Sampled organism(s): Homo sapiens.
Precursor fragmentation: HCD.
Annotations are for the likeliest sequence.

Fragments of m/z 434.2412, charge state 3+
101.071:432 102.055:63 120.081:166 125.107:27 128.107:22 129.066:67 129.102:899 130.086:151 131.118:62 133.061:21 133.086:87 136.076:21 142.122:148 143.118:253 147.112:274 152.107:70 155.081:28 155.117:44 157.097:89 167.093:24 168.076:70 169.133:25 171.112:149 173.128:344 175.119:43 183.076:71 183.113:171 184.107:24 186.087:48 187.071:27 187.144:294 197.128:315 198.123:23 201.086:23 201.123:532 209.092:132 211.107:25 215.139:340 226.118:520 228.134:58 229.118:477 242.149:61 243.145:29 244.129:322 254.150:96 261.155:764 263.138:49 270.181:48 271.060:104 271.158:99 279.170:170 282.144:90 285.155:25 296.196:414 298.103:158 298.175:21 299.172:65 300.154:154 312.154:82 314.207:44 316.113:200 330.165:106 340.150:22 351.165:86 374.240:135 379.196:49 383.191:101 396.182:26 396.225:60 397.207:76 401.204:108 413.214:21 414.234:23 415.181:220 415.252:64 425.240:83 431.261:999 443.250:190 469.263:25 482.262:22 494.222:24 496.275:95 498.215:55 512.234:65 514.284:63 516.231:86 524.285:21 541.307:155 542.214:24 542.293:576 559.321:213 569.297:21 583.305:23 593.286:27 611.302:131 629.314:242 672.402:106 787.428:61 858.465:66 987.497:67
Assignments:
* 147.11 = y1 +K
* 261.16 = y2 +N
* 374.24 = y3 +L
* 431.26 = y4 +G
* 559.32 = y5 +Q
* 672.40 = y6 +L
* 787.43 = y7 +D
* 858.47 = y8 +A
* 215.14 = b2 +LT
* 314.21 = b3 +V
* 443.25 = b4 +E
* 514.28 = b5 +A
* 629.31 = b6 +D
* 129.10 = y1-H2O
* 130.09 = y1-NH3
* 243.15 = y2-H2O
* 244.13 = y2-NH3
* 414.23 = y4-NH3
* 542.29 = y5-NH3
* 197.13 = b2-H2O
* 296.20 = b3-H2O
* 425.24 = b4-H2O
* 496.28 = b5-H2O
* 611.30 = b6-H2O
* 187.14 = a2
* 415.25 = a4
* 143.12 = internal-GL-CO
* 171.11 = internal-GL
* 173.13 = internal-TV-CO
* 183.08 = internal-EA-H2O
* 183.11 = internal-TV-H2O
* 186.09 = internal-QG
* 187.07 = internal-AD
* 201.09 = internal-EA
* 201.12 = internal-TV
* 211.11 = internal-VE-H2O
* 228.13 = internal-LN
* 229.12 = internal-VE
* 242.15 = internal-LQ
* 282.14 = internal-VEA-H2O
* 285.16 = internal-GLN
* 298.10 = internal-EAD-H2O
* 299.17 = internal-LQG
* 300.15 = internal-VEA
* 312.15 = internal-TVE-H2O
* 316.11 = internal-EAD
* 330.17 = internal-TVE
* 401.20 = internal-TVEA
* 413.21 = internal-QGLN
* 415.18 = internal-VEAD
* 101.07 = imm Q
* 102.06 = imm E
Putative peptide: LTVEADLQGLNK, probability 0.99
Formula: C56H97N15O20
Matched intensity: 76%
Bond coverage: 10 of 11
Protein's organism: Homo sapiens
Measured neutral mass: 1299.702 Da
Order not shown by the fragments: L1-T2